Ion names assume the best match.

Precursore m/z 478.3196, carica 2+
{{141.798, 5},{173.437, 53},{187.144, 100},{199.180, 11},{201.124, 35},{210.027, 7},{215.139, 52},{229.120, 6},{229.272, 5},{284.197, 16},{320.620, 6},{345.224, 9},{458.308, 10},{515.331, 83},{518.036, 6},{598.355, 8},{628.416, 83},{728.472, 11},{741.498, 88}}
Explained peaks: 345.224: y3 +LGR | 458.308: y4 +L | 515.331: y5 +G | 628.416: y6 +L | 741.498: y7 +L | 215.139: b2 +TL | 187.144: a2 | 284.197: int. LLG
Sequences that fit:
1. TLLLGLLGR	very high
Modifications: none
Molecular formula: C44H82N12O11
Theoretical neutral mass: 954.6226 Da
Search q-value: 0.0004
From protein: RING finger protein 151 (Rnf151, Q9CQ29)
Residues: 177-185
Observed mass: 954.625 Da
Stretches of unproven order: T1-L2, L7-R9

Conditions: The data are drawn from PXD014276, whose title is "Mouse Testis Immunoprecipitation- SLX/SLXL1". The sample analysed here came from Mus musculus. Conditions of this sample: material: testis lysate; treatment: SLX/SLXL1 antibody immunoprecipitation. Digestion enzyme: trypsin. Method used for fragmentation: HCD.